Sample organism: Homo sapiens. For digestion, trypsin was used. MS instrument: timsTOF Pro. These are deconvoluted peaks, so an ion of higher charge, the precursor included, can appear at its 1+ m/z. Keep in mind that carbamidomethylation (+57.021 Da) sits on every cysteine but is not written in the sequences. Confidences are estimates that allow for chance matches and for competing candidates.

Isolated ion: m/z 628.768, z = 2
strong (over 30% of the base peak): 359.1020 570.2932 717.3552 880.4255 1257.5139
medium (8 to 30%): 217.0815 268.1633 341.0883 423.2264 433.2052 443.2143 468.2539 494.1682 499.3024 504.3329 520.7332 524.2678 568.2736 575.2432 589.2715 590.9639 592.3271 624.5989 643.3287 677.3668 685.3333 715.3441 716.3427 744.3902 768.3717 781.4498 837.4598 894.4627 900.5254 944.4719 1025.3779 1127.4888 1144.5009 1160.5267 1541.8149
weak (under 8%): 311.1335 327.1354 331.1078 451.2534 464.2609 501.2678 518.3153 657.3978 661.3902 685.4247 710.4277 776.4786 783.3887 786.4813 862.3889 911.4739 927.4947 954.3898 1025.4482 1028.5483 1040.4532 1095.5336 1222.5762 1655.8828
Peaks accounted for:
217.0815: b2
359.1020: b3-H2O
423.2264: y3
520.7332: y7^2+
570.2932: y4
717.3552: y5
880.4255: y6
1040.4532: y7
1127.4888: y8
Match: ESCYFFFEK (99%)
Mods: only the fixed ones
Theoretical neutral mass: 1255.5220 Da
Matched intensity: 31%
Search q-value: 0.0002
Residues whose order the peaks leave open: F7-K9